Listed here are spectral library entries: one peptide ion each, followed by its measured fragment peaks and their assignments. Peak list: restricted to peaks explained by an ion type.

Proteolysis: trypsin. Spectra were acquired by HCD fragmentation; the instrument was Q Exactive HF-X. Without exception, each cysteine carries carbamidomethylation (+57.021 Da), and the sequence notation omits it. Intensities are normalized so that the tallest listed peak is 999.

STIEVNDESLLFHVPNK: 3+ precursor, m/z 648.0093
102.0567: 113 [imm. E]
120.0827: 147 [imm. F]
129.1040: 241 [y(1)-H2O]
130.0878: 80 [y(1)-NH3]
147.1147: 216 [y(1)]
161.0943: 344 [a(2)]
171.0790: 190 [b(2)-H2O]
189.0895: 438 [b(2)]
261.1610: 100 [y(2)]
284.1639: 404 [b(3)-H2O]
340.2041: 74 [y(3)-H2O]
342.2074: 184 [int IEV]
358.2131: 999 [y(3)]
359.1259: 79 [int NDE]
431.2200: 117 [b(4)]
457.2838: 244 [y(4)]
497.2934: 78 [int LFHV]
594.3455: 146 [y(5)]
649.8451: 82 [y(11)^2]
706.8726: 295 [y(12)^2]
741.4151: 261 [y(6)]
747.8985: 116 [y(13)-NH3^2]
756.4056: 334 [y(13)^2]
811.9226: 82 [y(14)-H2O^2]
812.4231: 125 [y(14)-NH3^2]
820.9296: 254 [y(14)^2]
854.4968: 202 [y(7)]
877.4668: 113 [y(15)^2]
967.5963: 84 [y(8)]
1054.6237: 182 [y(9)]
1298.6866: 75 [y(11)]
Chance of being right: 0.99

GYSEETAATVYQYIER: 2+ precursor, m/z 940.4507
102.0566: 56 [imm. E]
136.0775: 255 [imm. Y]
175.1214: 286 [y(1)]
189.0895: 57 [int SE-CO]
193.0998: 218 [a(2)]
199.0742: 109 [int SE-H2O]
217.0850: 233 [int SE]
221.0948: 204 [b(2)]
290.1176: 141 [b(3)-H2O]
304.1673: 157 [y(2)]
308.1286: 140 [b(3)]
328.1194: 57 [int SEE-H2O]
346.1282: 188 [int SEE]
417.2527: 157 [y(3)]
419.1638: 136 [b(4)-H2O]
437.1723: 53 [b(4)]
566.2210: 54 [b(5)]
568.2861: 59 [int YQYI]
580.3213: 219 [y(4)]
649.2537: 98 [b(6)-H2O]
708.3788: 224 [y(5)]
871.4408: 867 [y(6)]
970.5151: 434 [y(7)]
1071.5612: 908 [y(8)]
1124.5946: 89 [y(9)-H2O]
1142.5989: 999 [y(9)]
1213.6359: 606 [y(10)]
1314.6855: 525 [y(11)]
1443.7313: 204 [y(12)]
Chance of being right: 0.99

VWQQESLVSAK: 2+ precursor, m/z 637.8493
101.0727: 306 [imm. Q]
129.1043: 317 [y(1)-H2O]
130.0882: 184 [y(1)-NH3]
147.1148: 490 [y(1)]
159.0939: 410 [imm. W]
200.1432: 66 [y(2)-H2O]
201.1263: 104 [y(2)-NH3]
218.1535: 140 [y(2)]
258.1634: 964 [a(2)]
286.1588: 955 [b(2)]
305.1861: 681 [y(3)]
330.1710: 70 [int ESL]
404.2567: 326 [y(4)]
414.2180: 168 [b(3)]
486.2681: 693 [y(9)-H2O^2]
495.2749: 92 [y(9)^2]
517.3421: 114 [y(5)]
579.8037: 96 [y(10)-NH3^2]
588.3159: 97 [y(10)^2]
604.3748: 332 [y(6)]
733.4134: 502 [y(7)]
843.4633: 104 [y(8)-H2O]
844.4543: 259 [y(8)-NH3]
861.4775: 726 [y(8)]
971.5289: 214 [y(9)-H2O]
972.5118: 687 [y(9)-NH3]
989.5390: 999 [y(9)]
Chance of being right: 0.99

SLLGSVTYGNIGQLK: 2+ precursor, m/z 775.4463
129.1042: 137 [y(1)-H2O]
130.0883: 127 [y(1)-NH3]
136.0777: 462 [imm. Y]
147.1149: 275 [y(1)]
171.1153: 127 [int LG]
173.1310: 708 [a(2)]
199.1833: 58 [int LL-CO]
201.1263: 999 [b(2)]
227.1783: 63 [int LL]
240.1375: 138 [int LGS-H2O]
258.1485: 145 [int LGS]
260.2004: 180 [y(2)]
296.2004: 73 [b(3)-H2O]
314.2120: 160 [b(3)]
345.1819: 65 [int GSVT]
353.2238: 62 [b(4)-H2O]
371.2378: 114 [b(4)]
388.2619: 57 [y(3)]
440.2519: 179 [b(5)-H2O]
445.2833: 336 [y(4)]
458.2721: 68 [b(5)]
539.3275: 93 [b(6)-H2O]
558.3683: 106 [y(5)]
581.3265: 58 [y(11)-H2O^2]
666.3851: 75 [y(13)-H2O^2]
672.4189: 77 [y(6)]
729.4375: 539 [y(7)]
892.5012: 472 [y(8)]
993.5503: 994 [y(9)]
1092.6189: 283 [y(10)]
1179.6514: 179 [y(11)]
1218.6704: 60 [y(12)-H2O]
1236.6798: 707 [y(12)]
1349.7617: 138 [y(13)]
Chance of being right: 0.99

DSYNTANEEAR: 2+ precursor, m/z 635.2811
136.0777: 999 [imm. Y]
175.0739: 115 [a(2)]
175.1214: 67 [y(1)]
185.0582: 28 [b(2)-H2O]
188.1054: 12 [int NT-CO]
198.0897: 12 [int NT-H2O]
203.0691: 102 [b(2)]
216.1014: 69 [int NT]
223.1112: 52 [int SY-CO]
233.0948: 28 [int SY-H2O]
246.1595: 135 [y(2)]
250.1225: 20 [int YN-CO]
251.1071: 20 [int SY]
278.1176: 144 [int YN]
338.1413: 16 [a(3)]
348.1237: 170 [b(3)-H2O]
361.1568: 26 [int YNT-H2O]
366.1340: 31 [b(3)]
375.2034: 78 [y(3)]
379.1675: 30 [int YNT]
386.6889: 47 [y(7)-H2O^2]
443.7103: 75 [y(8)-H2O^2]
462.1704: 13 [b(4)-H2O]
480.1809: 23 [b(4)]
486.2371: 14 [y(4)-H2O]
504.2481: 77 [y(4)]
525.2424: 67 [y(9)-H2O^2]
525.7373: 94 [y(9)-NH3^2]
534.2529: 11 [y(9)^2]
563.2172: 34 [b(5)-H2O]
569.2565: 16 [y(10)-NH3^2]
581.2265: 44 [b(5)]
601.2702: 33 [y(5)-NH3]
618.2930: 273 [y(5)]
626.2715: 30 [precursor-H2O^2]
689.3307: 409 [y(6)]
772.3711: 44 [y(7)-H2O]
790.3795: 387 [y(7)]
886.4149: 100 [y(8)-H2O]
887.3987: 198 [y(8)-NH3]
904.4241: 423 [y(8)]
1050.4580: 44 [y(9)-NH3]
1067.4933: 59 [y(9)]
Chance of being right: 0.99